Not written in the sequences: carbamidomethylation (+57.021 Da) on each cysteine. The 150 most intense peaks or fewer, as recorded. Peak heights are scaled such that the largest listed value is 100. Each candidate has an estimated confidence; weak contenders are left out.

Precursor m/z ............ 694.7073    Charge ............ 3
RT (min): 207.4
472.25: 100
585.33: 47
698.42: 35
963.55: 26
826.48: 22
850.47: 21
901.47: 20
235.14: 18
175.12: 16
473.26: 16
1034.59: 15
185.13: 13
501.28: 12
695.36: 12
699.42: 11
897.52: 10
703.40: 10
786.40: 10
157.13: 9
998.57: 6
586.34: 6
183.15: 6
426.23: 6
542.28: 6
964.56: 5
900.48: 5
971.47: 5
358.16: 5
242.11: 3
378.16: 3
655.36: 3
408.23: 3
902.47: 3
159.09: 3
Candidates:
1) ALLEDIGSGDITAQLIPAER, 99%
Modifications: none; Chemical formula: C90H152N24O32; Precursor mass error: -0.2 ppm; Protein: Probable nicotinate-nucleotide pyrophosphorylase [carboxylating] (nadC, Q88PR1); Measured neutral mass: 2081.100 Da
Fragment assignments: 157.13: a2, 175.12: y1, 185.13: b2, 358.16: internal-LED, 472.25: y4, 473.26: y4 13C, 542.28: b5, 585.33: y5, 586.34: y5 13C, 655.36: b6, 698.42: y6, 699.42: y6 13C, 826.48: y7, 897.52: y8, 971.47: b10, 998.57: y9

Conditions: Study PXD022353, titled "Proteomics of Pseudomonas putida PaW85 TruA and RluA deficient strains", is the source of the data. Organism: Pseudomonas putida KT2440. Sample details: strain: PaW85 (KT2440 isogenic); material: whole cells; genotype: truA deletion; medium: M9 glucose + casamino acids; time: mid-log phase. The enzyme used for digestion was trypsin. The experiment used LTQ Orbitrap XL as its mass spectrometer.